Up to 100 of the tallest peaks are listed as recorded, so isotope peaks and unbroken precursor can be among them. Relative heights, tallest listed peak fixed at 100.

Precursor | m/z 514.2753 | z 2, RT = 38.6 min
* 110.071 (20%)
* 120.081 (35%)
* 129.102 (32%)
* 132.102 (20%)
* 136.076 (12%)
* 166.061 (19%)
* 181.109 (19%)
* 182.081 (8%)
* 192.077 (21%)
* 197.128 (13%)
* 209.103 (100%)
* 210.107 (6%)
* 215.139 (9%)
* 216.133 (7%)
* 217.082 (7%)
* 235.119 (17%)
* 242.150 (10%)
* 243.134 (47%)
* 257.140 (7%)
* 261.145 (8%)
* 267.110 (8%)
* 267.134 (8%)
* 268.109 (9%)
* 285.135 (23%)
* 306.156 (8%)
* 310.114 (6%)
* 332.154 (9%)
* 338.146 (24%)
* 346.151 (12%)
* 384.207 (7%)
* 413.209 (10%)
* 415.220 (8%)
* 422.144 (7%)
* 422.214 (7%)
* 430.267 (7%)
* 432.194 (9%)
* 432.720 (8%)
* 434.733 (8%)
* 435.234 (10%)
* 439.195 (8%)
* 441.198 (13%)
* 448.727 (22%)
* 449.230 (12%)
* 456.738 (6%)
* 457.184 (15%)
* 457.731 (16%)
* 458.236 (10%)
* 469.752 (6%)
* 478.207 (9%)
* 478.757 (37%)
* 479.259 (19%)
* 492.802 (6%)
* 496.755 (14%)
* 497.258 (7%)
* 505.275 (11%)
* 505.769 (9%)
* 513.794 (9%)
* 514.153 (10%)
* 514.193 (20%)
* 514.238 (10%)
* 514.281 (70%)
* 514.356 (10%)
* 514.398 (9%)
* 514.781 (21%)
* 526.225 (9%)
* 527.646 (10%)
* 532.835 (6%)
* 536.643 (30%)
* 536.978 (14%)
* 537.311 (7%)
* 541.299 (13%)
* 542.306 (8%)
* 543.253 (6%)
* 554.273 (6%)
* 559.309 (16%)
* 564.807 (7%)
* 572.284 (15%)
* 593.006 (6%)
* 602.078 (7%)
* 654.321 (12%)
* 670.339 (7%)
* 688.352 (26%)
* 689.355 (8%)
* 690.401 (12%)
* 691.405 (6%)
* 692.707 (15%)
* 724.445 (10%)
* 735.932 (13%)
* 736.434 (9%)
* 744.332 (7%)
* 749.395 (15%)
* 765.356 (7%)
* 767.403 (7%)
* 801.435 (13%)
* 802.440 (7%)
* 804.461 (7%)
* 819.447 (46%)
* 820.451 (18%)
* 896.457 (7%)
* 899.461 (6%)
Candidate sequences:
- AHETSKLEI: confident
Molecular formula: C44H74N12O16
Monoisotopic mass: 1026.5346 Da
Precursor error: +1.4 ppm
Matched intensity: 37%
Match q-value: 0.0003
From protein: Microtubule-associated tumor suppressor 1 (MTUS1, Q9ULD2)
Protein positions: 1043-1051
Fragment annotation: 110.07 (immonium H); 132.10 (y(1)); 181.11 (a(2)); 209.10 (b(2)); 210.11 (b(2) isotope); 243.13 (y(2)-H2O); 261.15 (y(2)); 338.15 (b(3)); 384.21 (b(7)++); 430.27 (int. TSKL); 439.20 (b(4)); 448.73 (b(8)++); 449.23 (b(8)++ isotope); 469.75 (y(8)-H2O++); 478.76 (y(8)++); 479.26 (y(8)++ isotope); 505.28 (prec-H2O++); 526.23 (b(5)); 654.32 (b(6)); 690.40 (y(6)); 691.41 (y(6) isotope); 749.40 (b(7)-H2O); 767.40 (b(7)); 801.44 (y(7)-H2O); 802.44 (y(7)-H2O isotope); 819.45 (y(7)); 820.45 (y(7) isotope)

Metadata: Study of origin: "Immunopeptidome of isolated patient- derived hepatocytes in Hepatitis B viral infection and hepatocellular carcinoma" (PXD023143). The sample was prepared from Homo sapiens. The sample: extract: HLA-I bound peptides (immunoprecipitation). No protease step here; the peptides were measured undigested. These are HCD spectra acquired on Orbitrap Fusion Lumos.